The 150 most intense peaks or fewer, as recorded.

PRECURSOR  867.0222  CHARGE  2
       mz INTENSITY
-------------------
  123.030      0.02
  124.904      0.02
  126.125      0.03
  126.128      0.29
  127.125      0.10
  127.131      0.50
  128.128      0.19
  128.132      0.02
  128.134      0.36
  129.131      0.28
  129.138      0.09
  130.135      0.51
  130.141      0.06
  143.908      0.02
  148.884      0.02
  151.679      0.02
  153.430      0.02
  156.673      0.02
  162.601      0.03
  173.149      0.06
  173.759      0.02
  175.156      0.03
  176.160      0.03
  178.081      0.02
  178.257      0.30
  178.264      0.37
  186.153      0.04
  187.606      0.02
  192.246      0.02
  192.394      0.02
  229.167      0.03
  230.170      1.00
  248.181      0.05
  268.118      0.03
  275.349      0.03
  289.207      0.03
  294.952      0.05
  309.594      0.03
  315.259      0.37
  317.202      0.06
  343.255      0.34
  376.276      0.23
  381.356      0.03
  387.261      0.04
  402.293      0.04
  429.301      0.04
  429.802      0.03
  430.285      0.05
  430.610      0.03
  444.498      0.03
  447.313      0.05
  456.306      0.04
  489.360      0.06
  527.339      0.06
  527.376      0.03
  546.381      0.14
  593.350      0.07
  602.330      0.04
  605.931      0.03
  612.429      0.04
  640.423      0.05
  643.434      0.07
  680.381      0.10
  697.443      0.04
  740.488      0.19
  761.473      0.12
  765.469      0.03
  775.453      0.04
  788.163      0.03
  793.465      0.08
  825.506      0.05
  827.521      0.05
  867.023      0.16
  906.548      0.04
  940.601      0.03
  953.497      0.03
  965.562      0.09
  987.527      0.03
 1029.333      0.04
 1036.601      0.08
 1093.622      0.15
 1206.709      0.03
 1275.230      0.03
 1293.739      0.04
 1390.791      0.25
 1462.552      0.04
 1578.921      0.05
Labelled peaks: 126.125 -> reporter, 126.128 -> reporter, 127.125 -> reporter, 127.131 -> reporter, 128.128 -> reporter, 128.132 -> reporter, 128.134 -> reporter, 129.131 -> reporter, 129.138 -> reporter, 130.135 -> reporter, 130.141 -> reporter, 230.170 -> intact tag, 315.259 -> a1, 343.255 -> b1, 376.276 -> y1, 489.360 -> y2, 527.339 -> b3, 546.381 -> y3, 612.429 -> a4, 640.423 -> b4, 697.443 -> b5, 761.473 -> y5, 825.506 -> b7, 867.023 -> prec 2+, 965.562 -> y7, 1036.601 -> y8, 1093.622 -> y9, 1206.709 -> y10, 1293.739 -> y11, 1390.791 -> y12
Candidate sequences:
- [+229.1629]-LPSLGAGFSQGLK[+229.1629] - firm
Chemical formula: C74[13C]8H135N17[15N]2O21
Monoisotopic mass: 1732.0289 Da
Precursor error: +0.5 ppm
Protein: Proline-, glutamic acid- and leucine-rich protein 1 (Pelp1, A0A8C2LCM9)
Protein's organism: Cricetulus griseus
Precursor neutral mass: 1732.030 Da

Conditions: Sample from Cricetulus griseus. Protein cleavage by trypsin. Instrument used: Orbitrap Fusion Lumos. Fragmentation used: HCD.